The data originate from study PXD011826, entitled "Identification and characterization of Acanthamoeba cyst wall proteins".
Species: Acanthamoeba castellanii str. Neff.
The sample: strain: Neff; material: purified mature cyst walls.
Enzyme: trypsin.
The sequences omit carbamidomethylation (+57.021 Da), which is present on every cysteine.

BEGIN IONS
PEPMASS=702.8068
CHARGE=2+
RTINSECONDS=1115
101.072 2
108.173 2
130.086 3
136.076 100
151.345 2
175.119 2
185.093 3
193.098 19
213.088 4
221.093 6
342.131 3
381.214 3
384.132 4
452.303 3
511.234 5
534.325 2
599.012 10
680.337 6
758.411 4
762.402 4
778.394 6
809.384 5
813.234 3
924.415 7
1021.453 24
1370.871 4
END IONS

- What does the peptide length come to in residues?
  12 residues long.

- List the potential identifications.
  GYYPDENGQYAK
Assignment confidence: 99%

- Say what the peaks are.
  101.072: Q immonium
130.086: y1-NH3
136.076: Y immonium
185.093: internal PD-CO
193.098: a2
213.088: internal PD
221.093: b2
342.131: internal PDE
381.214: y3
511.234: y9++
680.337: y6
809.384: y7
924.415: y8
1021.453: y9

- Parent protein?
  Uncharacterized protein (ACA1_374130, L8GJH8), residues 426 to 437.

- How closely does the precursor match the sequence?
  The m/z should be 702.8070 in theory, so the error is -0.2 ppm.

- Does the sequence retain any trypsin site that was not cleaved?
  No missed cleavages.